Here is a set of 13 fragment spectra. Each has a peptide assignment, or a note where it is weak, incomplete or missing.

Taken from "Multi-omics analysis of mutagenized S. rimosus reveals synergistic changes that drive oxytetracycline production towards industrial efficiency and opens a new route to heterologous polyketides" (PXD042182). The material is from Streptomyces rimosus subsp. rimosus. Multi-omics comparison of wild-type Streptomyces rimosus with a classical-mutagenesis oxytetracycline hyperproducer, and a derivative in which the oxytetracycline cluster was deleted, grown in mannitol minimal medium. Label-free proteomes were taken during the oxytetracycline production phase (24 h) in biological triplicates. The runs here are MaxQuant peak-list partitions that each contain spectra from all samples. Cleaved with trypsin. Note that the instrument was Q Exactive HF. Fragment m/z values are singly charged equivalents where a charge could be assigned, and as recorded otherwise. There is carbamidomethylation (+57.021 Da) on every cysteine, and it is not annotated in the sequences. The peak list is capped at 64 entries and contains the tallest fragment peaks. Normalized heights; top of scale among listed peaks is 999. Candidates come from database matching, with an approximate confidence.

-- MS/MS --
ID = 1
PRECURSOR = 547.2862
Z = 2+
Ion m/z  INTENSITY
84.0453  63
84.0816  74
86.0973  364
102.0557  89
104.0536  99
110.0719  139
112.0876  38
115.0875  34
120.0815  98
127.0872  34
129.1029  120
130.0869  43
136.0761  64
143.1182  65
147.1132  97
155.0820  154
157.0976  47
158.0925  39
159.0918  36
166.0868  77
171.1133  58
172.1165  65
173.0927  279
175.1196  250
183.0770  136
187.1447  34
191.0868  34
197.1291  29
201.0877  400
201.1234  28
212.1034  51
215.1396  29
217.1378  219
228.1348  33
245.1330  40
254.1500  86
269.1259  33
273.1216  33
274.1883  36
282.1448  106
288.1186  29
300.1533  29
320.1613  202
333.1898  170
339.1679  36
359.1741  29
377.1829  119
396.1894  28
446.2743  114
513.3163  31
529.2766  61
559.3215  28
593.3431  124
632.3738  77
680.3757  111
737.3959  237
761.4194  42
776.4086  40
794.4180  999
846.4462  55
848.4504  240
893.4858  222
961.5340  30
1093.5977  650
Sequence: EAVGGSFLGTR - confident
Precursor error: +1.3 ppm
Share of listed intensity explained: 58%
Neutral mass: 1092.558 Da
Identified fragments: 794.4180 [y8] | 201.0877 [b2] | 86.0973 [L/I immonium] | 173.0927 [a2] | 175.1196 [y1] | 737.3959 [y7] | 893.4858 [y9] | 333.1898 [y3] | 183.0770 [b2-H2O] | 593.3431 [y5] | 129.1029 [VG-CO internal] | 446.2743 [y4] | 680.3757 [y6] | 282.1448 [b3-H2O] | 120.0815 [F immonium] | 102.0557 [a1] | 143.1182 [AV-CO internal] | 84.0453 [E-H2O immonium] | 171.1133 [AV internal] | 157.0976 [VG internal] | 776.4086 [y8-H2O] | 158.0925 [y1-NH3] | 112.0876 [R-NH3 immonium] | 339.1679 [b4-H2O] | 228.1348 [AVG internal] | 300.1533 [b3] | 396.1894 [b5-H2O]

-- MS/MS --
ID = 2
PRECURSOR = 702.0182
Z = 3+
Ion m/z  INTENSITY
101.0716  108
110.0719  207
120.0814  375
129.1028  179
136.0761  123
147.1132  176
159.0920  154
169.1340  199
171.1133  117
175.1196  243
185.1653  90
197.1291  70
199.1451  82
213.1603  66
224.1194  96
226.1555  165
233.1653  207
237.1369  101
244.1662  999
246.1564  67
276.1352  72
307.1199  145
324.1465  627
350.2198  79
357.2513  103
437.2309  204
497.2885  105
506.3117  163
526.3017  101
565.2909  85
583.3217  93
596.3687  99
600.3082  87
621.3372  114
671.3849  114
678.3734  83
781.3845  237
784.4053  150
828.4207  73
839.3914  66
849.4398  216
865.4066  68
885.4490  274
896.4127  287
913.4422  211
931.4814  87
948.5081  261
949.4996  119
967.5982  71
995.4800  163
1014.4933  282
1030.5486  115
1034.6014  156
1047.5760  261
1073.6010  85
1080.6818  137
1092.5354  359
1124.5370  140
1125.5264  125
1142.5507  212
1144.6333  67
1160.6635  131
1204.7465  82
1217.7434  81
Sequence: HVIFVDSDVPVDGESFVSR - confident
Precursor error: +2.6 ppm
Share of listed intensity explained: 25%
Neutral mass: 2103.033 Da
Identified fragments: 120.0814 [F immonium] | 1092.5354 [y10] | 896.4127 [y8] | 885.4490 [a8] | 175.1196 [y1] | 781.3845 [y7] | 913.4422 [b8] | 110.0719 [H immonium] | 995.4800 [y9] | 497.2885 [b4] | 237.1369 [b2] | 350.2198 [b3]

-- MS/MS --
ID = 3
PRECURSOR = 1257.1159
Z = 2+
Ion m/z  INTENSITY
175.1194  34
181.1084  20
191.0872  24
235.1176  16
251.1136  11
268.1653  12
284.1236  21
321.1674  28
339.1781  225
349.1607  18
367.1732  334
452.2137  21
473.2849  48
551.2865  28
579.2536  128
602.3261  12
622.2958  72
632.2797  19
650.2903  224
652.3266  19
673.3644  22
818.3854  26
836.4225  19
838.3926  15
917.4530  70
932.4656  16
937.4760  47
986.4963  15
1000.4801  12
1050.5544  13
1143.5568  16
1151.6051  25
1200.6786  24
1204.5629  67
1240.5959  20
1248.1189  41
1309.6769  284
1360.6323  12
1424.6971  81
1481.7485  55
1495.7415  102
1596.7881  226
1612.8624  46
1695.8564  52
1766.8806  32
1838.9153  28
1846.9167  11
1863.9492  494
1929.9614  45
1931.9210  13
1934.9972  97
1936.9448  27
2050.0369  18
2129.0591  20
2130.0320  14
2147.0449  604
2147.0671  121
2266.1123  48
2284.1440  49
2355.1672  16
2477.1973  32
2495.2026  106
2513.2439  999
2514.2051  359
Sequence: ASAHPDAPAVTADGTTLTYAELNAR - confident
Precursor error: -0.9 ppm
Share of listed intensity explained: 73%
Neutral mass: 2512.217 Da
Identified fragments: 2513.2439 [precursor] | 1863.9492 [y18] | 367.1732 [b4] | 1309.6769 [y12] | 1596.7881 [y15] | 339.1781 [a4] | 650.2903 [b7] | 579.2536 [b6] | 2147.0671 [y21] | 1495.7415 [y14] | 1934.9972 [y19] | 1424.6971 [y13] | 622.2958 [b14-H2O++] | 917.4530 [b10] | 1204.5629 [b13] | 1695.8564 [y16] | 2284.1440 [y22] | 2266.1123 [y22-H2O] | 473.2849 [y4] | 937.4760 [y8] | 1248.1189 [precursor-H2O++] | 175.1194 [y1] | 1766.8806 [y17] | 551.2865 [PDAPAV internal] | 818.3854 [b9] | 1151.6051 [y10] | 673.3644 [y6] | 452.2137 [PDAPA internal] | 284.1236 [PDA internal] | 2129.0591 [y21-H2O] | 836.4225 [y7] | 632.2797 [b7-H2O] | 349.1607 [b4-H2O] | 235.1176 [HP internal] | 2355.1672 [y23] | 2130.0320 [y21-NH3] | 1050.5544 [y9] | 268.1653 [PAV internal] | 602.3261 [y5] | 1000.4801 [b11-H2O] | 1846.9167 [y18-NH3]

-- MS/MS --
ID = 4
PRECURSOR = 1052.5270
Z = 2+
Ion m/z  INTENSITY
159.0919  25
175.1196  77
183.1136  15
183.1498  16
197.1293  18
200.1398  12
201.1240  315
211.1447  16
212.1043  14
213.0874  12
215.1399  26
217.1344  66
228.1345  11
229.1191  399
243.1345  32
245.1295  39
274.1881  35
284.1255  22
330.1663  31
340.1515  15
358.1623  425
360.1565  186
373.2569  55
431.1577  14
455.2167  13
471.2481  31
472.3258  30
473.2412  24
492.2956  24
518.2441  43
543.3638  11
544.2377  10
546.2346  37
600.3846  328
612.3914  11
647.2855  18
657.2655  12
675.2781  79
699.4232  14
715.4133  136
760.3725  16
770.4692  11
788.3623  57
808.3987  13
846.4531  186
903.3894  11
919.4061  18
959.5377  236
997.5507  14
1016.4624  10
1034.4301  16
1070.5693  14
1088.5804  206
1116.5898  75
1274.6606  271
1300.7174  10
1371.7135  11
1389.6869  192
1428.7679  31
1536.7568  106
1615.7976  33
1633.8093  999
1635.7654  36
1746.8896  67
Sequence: DLELPFDWELMDGAVVVR - confident
Precursor error: +2.3 ppm
Share of listed intensity explained: 91%
Neutral mass: 2103.039 Da
Identified fragments: 1633.8093 [y14] | 358.1623 [b3] | 229.1191 [b2] | 600.3846 [y6] | 201.1240 [a2] | 1274.6606 [y11] | 959.5377 [y9] | 1088.5804 [y10] | 1389.6869 [y12] | 360.1565 [PFD internal] | 846.4531 [y8] | 715.4133 [y7] | 1536.7568 [y13] | 675.2781 [PFDWE internal] | 175.1196 [y1] | 1746.8896 [y15] | 217.1344 [PF-CO internal] | 788.3623 [PFDWEL internal] | 373.2569 [y3] | 245.1295 [PF internal] | 546.2346 [PFDW internal] | 274.1881 [y2] | 1615.7976 [y14-H2O] | 243.1345 [LE internal] | 471.2481 [b4] | 330.1663 [a3] | 472.3258 [y4] | 215.1399 [LE-CO internal] | 159.0919 [W immonium] | 473.2412 [LPFD internal] | 211.1447 [LP internal] | 760.3725 [y13-NH3++] | 183.1498 [LP-CO internal] | 340.1515 [b3-H2O] | 1070.5693 [y10-H2O] | 431.1577 [DWE internal] | 808.3987 [y14-H2O++] | 543.3638 [y5] | 228.1345 [GAV internal]

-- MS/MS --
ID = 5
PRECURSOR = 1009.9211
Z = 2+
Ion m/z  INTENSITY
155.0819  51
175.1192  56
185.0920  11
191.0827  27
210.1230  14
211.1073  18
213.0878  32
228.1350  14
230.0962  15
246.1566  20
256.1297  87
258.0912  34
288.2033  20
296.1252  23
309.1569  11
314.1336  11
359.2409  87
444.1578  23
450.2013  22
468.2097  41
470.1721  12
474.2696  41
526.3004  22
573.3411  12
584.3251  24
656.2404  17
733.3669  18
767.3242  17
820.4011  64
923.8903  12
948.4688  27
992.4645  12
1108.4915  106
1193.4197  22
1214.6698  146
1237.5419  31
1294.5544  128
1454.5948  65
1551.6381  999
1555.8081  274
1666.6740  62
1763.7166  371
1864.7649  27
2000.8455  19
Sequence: GPTPDPCGECQSCVDLAR - confident
Precursor error: -0.8 ppm
Share of listed intensity explained: 80%
Neutral mass: 2017.828 Da
Identified fragments: 1551.6381 [y13] | 1763.7166 [y15] | 1294.5544 [y11] | 1108.4915 [y9] | 256.1297 [b3] | 359.2409 [y3] | 1454.5948 [y12] | 820.4011 [y7] | 1666.6740 [y14] | 175.1192 [y1] | 155.0819 [b2] | 474.2696 [y4] | 468.2097 [b5] | 258.0912 [PC internal] | 213.0878 [PD internal] | 1237.5419 [y10] | 1864.7649 [y16] | 296.1252 [TPD-H2O internal] | 444.1578 [PCGE internal] | 450.2013 [b5-H2O] | 246.1566 [y2] | 733.3669 [y6] | 656.2404 [PDPCGE internal] | 767.3242 [y13-H2O++] | 230.0962 [PC-CO internal] | 228.1350 [a3] | 470.1721 [PDPC internal] | 923.8903 [y16-H2O++] | 573.3411 [y5] | 314.1336 [TPD internal] | 185.0920 [PD-CO internal]

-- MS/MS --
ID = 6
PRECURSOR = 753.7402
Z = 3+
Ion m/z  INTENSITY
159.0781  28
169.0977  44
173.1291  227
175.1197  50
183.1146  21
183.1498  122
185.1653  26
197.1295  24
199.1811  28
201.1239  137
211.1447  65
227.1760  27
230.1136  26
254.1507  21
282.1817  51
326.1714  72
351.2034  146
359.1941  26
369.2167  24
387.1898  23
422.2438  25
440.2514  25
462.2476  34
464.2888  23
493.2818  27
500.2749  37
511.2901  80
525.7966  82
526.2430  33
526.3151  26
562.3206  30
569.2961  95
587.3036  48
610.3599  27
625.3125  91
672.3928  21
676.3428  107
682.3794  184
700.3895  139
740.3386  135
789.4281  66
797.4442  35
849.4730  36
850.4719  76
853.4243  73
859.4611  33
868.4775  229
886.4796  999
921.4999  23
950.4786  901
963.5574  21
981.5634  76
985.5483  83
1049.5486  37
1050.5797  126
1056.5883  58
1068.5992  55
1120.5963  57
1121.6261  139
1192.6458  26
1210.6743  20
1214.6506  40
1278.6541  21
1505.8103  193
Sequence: TVGTDLLPALSAAVPLDVFGM[+15.9949]R - confident
Precursor error: +0.3 ppm
Share of listed intensity explained: 87%
Neutral mass: 2258.199 Da
Identified fragments: 886.4796 [y8-CH4SO] | 950.4786 [y8] | 868.4775 [b9] | 173.1291 [a2] | 682.3794 [b7-H2O] | 700.3895 [b7] | 1121.6261 [b12-H2O] | 201.1239 [b2] | 740.3386 [y6] | 1050.5797 [b11-H2O] | 183.1498 [LP-CO internal] | 676.3428 [y6-CH4SO] | 569.2961 [b6-H2O] | 625.3125 [y5] | 985.5483 [y9-CH4SO] | 511.2901 [PALSAA internal] | 850.4719 [b9-H2O] | 981.5634 [b10] | 853.4243 [y7] | 326.1714 [PLD internal] | 789.4281 [y7-CH4SO] | 211.1447 [LP internal] | 1056.5883 [y10-CH4SO] | 1120.5963 [y10] | 1068.5992 [b11] | 282.1817 [LPA internal] | 175.1197 [y1] | 587.3036 [b6] | 169.0977 [PA internal] | 1214.6506 [y12-CH4SO] | 1049.5486 [y9] | 797.4442 [b8] | 462.2476 [y4-CH4SO] | 526.2430 [y4] | 199.1811 [LL-CO internal] | 159.0781 [GT internal] | 227.1760 [LL internal] | 230.1136 [SAA internal] | 359.1941 [b4] | 1192.6458 [b13-H2O] | 440.2514 [PALSA internal] | 369.2167 [PALS internal] | 197.1295 [VP internal] | 387.1898 [GTDL internal] | 183.1146 [b2-H2O] | 963.5574 [b10-H2O] | 1278.6541 [y12] | 672.3928 [a7] | 1210.6743 [b13]

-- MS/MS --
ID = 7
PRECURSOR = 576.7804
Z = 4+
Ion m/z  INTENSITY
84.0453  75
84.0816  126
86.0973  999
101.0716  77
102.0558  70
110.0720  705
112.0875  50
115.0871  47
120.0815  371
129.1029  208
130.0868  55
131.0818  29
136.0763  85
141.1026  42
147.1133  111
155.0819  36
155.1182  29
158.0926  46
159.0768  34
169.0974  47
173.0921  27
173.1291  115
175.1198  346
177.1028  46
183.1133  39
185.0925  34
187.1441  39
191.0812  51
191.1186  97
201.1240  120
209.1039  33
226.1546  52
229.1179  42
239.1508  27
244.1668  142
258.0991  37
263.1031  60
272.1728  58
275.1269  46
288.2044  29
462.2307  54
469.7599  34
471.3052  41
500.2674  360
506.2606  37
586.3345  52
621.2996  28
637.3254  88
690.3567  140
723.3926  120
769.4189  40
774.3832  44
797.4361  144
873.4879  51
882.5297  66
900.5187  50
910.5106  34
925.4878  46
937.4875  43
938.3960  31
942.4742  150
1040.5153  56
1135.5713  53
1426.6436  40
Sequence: LSDLSAHPSSYGFPAHHPPMR - probable
Precursor error: +0.8 ppm
Share of listed intensity explained: 59%
Neutral mass: 2303.092 Da
Identified fragments: 86.0973 [L/I immonium] | 110.0720 [H immonium] | 120.0815 [F immonium] | 500.2674 [y4] | 175.1198 [y1] | 942.4742 [y8] | 201.1240 [b2] | 173.1291 [a2] | 637.3254 [y5] | 136.0763 [Y immonium] | 112.0875 [R-NH3 immonium] | 169.0974 [PA internal] | 275.1269 [HH internal] | 158.0926 [y1-NH3] | 774.3832 [y6] | 141.1026 [PA-CO internal] | 229.1179 [DL internal] | 183.1133 [b2-H2O] | 185.0925 [PS internal] | 159.0768 [SA internal] | 209.1039 [AH internal] | 131.0818 [SA-CO internal]

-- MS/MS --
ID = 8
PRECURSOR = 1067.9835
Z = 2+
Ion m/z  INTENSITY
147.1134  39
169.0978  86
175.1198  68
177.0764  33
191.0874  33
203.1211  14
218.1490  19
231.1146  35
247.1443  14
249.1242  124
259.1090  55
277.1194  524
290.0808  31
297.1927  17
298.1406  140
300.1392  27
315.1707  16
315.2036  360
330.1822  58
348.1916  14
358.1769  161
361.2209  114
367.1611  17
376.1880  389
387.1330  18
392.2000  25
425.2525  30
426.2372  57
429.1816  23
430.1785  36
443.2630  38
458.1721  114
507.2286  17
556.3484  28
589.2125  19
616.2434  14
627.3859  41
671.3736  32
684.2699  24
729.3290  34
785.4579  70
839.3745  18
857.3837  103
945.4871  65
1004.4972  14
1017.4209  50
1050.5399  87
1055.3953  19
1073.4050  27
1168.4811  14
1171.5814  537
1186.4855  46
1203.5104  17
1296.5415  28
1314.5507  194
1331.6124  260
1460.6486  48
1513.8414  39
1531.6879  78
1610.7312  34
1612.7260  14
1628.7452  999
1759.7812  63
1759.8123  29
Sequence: EFVMPAECPECGTALQPAK - confident
Precursor error: -0.4 ppm
Share of listed intensity explained: 80%
Neutral mass: 2133.952 Da
Identified fragments: 1628.7452 [y15] | 1171.5814 [y11] | 277.1194 [b2] | 376.1880 [b3] | 315.2036 [y3] | 1331.6124 [y12] | 358.1769 [b3-H2O] | 298.1406 [PAE internal] | 249.1242 [a2] | 458.1721 [PAEC internal] | 169.0978 [PA internal] | 1531.6879 [y14] | 785.4579 [y8] | 945.4871 [y9] | 1759.7812 [y16] | 426.2372 [y4-NH3] | 259.1090 [b2-H2O] | 1460.6486 [y13] | 627.3859 [y6] | 147.1134 [y1] | 443.2630 [y4] | 231.1146 [VM internal] | 1610.7312 [y15-H2O] | 290.0808 [EC internal] | 425.2525 [y4-H2O] | 556.3484 [y5] | 300.1392 [MPA internal] | 684.2699 [PAECPE internal] | 429.1816 [MPAE internal] | 218.1490 [y2] | 387.1330 [ECP internal] | 297.1927 [y3-H2O] | 507.2286 [b4] | 203.1211 [VM-CO internal] | 348.1916 [a3] | 616.2434 [PECGTA internal] | 247.1443 [FV internal]

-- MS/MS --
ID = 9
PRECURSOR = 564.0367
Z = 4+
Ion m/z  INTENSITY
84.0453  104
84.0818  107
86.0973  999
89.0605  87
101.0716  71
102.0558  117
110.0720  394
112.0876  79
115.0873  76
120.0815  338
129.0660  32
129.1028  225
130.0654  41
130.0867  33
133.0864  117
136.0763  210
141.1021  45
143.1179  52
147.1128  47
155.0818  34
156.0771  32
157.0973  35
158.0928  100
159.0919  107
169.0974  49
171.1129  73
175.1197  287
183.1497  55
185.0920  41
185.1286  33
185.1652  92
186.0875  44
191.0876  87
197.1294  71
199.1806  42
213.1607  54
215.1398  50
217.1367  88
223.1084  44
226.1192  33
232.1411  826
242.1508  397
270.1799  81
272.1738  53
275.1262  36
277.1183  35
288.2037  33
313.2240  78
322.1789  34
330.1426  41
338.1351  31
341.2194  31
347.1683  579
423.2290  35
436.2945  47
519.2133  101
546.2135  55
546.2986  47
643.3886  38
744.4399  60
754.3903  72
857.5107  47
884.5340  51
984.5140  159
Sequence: HHVSVLWSDYFKPPHFEK - possible
Neutral mass: 2252.118 Da
Identified fragments: 86.0973 [L/I immonium] | 110.0720 [H immonium] | 120.0815 [F immonium] | 129.1028 [y1-H2O] | 136.0763 [Y immonium] | 102.0558 [E immonium] | 84.0818 [K-NH3 immonium] | 159.0919 [W immonium] | 84.0453 [E-H2O immonium] | 754.3903 [y6] | 147.1128 [y1] | 275.1262 [b2] | 423.2290 [y3] | 130.0867 [y1-NH3]

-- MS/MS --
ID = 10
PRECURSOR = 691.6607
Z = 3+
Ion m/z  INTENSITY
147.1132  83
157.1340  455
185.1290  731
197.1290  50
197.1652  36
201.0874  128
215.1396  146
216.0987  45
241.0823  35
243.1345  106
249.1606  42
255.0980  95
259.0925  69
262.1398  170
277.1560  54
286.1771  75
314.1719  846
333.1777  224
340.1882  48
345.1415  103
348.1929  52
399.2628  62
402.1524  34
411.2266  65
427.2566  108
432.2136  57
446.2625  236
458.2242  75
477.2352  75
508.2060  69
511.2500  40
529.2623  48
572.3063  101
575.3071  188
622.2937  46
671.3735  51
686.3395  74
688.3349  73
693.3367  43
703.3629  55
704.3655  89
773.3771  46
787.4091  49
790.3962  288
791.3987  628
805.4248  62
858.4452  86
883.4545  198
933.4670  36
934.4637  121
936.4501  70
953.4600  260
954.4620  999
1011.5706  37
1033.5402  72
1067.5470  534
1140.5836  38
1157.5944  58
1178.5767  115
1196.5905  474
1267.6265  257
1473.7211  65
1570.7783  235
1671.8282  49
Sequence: [+42.0106]-TEETPGFEEKPDVPADAAK - probable
Precursor error: +0.8 ppm
Share of listed intensity explained: 10%
Neutral mass: 2071.960 Da
Identified fragments: 1570.7783 [y15] | 883.4545 [y9] | 572.3063 [y6] | 255.0980 [b2-H2O] | 147.1132 [y1] | 458.2242 [y5-NH3] | 1473.7211 [y14] | 671.3735 [y7] | 1671.8282 [y16] | 1140.5836 [y11] | 402.1524 [b3]

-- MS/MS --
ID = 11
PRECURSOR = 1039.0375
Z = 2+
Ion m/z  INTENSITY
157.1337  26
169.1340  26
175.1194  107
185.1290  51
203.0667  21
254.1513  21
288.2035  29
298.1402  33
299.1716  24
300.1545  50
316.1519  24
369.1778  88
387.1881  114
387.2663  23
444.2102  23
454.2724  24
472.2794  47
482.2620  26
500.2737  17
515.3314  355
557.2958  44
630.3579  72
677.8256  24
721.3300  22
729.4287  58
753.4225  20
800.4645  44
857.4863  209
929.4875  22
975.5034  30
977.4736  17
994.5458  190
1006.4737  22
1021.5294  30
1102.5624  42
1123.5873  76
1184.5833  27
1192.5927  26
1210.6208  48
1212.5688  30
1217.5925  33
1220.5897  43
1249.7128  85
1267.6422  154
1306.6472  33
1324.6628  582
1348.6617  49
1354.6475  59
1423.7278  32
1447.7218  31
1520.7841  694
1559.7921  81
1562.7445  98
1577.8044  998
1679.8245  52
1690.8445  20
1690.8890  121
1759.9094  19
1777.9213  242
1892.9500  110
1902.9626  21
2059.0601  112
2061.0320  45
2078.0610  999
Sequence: ALDSLGPVGGSEHGAVDGAVLR - confident
Precursor error: +0.2 ppm
Share of listed intensity explained: 74%
Neutral mass: 2076.060 Da
Identified fragments: 1577.8044 [y17] | 1520.7841 [y16] | 1324.6628 [y14] | 515.3314 [y5] | 1777.9213 [y19] | 857.4863 [y9] | 994.5458 [y10] | 1267.6422 [y13] | 1690.8890 [y18] | 387.1881 [b4] | 1892.9500 [y20] | 175.1194 [y1] | 1562.7445 [b17] | 369.1778 [b4-H2O] | 1559.7921 [y17-H2O] | 1123.5873 [y11] | 630.3579 [y6] | 729.4287 [y7] | 185.1290 [b2] | 300.1545 [b3] | 1348.6617 [b15] | 1210.6208 [y12] | 472.2794 [a5] | 800.4645 [y8] | 557.2958 [b6] | 1220.5897 [b13] | 1306.6472 [y14-H2O] | 298.1402 [LDS-H2O internal] | 1423.7278 [y15] | 1447.7218 [b16] | 288.2035 [y2] | 482.2620 [b5-H2O] | 1192.5927 [a13] | 157.1337 [a2] | 316.1519 [LDS internal] | 203.0667 [DS internal] | 254.1513 [GPV internal] | 1902.9626 [b21] | 753.4225 [b8] | 1759.9094 [y19-H2O] | 500.2737 [b5]

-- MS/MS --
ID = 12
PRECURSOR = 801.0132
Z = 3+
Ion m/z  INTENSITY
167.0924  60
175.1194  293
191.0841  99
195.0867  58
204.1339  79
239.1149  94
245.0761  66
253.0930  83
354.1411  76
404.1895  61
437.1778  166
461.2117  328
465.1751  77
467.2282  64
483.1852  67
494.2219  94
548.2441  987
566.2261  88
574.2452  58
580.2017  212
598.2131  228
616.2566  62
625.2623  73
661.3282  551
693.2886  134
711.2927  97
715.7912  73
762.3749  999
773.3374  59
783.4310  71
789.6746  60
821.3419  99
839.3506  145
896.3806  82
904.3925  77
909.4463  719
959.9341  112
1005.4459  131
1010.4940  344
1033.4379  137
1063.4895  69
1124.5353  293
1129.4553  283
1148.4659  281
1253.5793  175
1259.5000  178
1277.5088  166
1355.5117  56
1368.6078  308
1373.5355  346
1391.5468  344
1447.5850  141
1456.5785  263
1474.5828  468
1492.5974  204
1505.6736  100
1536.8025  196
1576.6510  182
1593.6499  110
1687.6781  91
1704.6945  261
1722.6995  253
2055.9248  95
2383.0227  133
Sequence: EDTHDIQGHDENTFTISGGGDR - confident
Precursor error: -1.5 ppm
Share of listed intensity explained: 78%
Neutral mass: 2400.018 Da
Identified fragments: 762.3749 [y8] | 548.2441 [y6] | 909.4463 [y9] | 661.3282 [y7] | 1474.5828 [b13-H2O] | 1373.5355 [b12-H2O] | 1010.4940 [y10] | 1391.5468 [b12] | 461.2117 [y5] | 1368.6078 [y13] | 175.1194 [y1] | 1124.5353 [y11] | 1148.4659 [b10] | 1722.6995 [b15-H2O] | 598.2131 [b5] | 580.2017 [b5-H2O] | 1492.5974 [b13] | 1259.5000 [b11-H2O] | 1253.5793 [y12] | 1277.5088 [b11] | 839.3506 [b7] | 1033.4379 [b9] | 693.2886 [b6-H2O] | 1005.4459 [a9] | 959.9341 [y18++] | 1505.6736 [y14] | 821.3419 [b7-H2O] | 711.2927 [b6] | 2055.9248 [y19] | 239.1149 [TH internal] | 566.2261 [b10-NH3++] | 253.0930 [HD internal] | 896.3806 [b8] | 465.1751 [b4-H2O] | 354.1411 [DTH internal] | 483.1852 [b4] | 245.0761 [b2] | 467.2282 [THDI internal] | 404.1895 [y4] | 167.0924 [GH-CO internal] | 773.3374 [y15-NH3++] | 195.0867 [GH internal]

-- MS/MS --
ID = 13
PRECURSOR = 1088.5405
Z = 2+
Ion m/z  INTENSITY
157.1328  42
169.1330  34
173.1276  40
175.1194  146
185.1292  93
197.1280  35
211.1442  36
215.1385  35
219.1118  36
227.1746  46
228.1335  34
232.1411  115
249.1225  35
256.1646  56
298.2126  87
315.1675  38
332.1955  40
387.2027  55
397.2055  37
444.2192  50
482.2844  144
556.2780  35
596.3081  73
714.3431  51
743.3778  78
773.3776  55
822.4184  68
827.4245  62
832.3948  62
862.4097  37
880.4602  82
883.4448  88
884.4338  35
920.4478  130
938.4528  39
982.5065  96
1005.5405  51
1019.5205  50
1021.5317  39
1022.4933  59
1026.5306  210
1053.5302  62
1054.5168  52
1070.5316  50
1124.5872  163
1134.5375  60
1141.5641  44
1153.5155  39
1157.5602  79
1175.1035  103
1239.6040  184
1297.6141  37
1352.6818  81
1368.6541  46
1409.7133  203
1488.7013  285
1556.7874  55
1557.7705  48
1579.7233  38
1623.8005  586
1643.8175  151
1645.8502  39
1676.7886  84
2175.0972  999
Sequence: ILAMASTPSYDPSVFAGSSFK - probable
Precursor error: +4.9 ppm
Share of listed intensity explained: 17%
Neutral mass: 2175.066 Da
Identified fragments: 1488.7013 [y14] | 1026.5306 [y10] | 482.2844 [b5-H2O] | 298.2126 [b3] | 1676.7886 [y16] | 743.3778 [y7] | 596.3081 [y6] | 227.1746 [b2] | 1141.5641 [y11]
Likely interfering peptide: LAFAESFGLDAAVTNADHLGR [z=2] - 175.1194 [y1] | 185.1292 [b2] | 232.1411 [y2] | 883.4448 [y8] | 982.5065 [y9] | 1124.5872 [y11] | 1409.7133 [y14] | 1556.7874 [y15] | 1643.8175 [y16]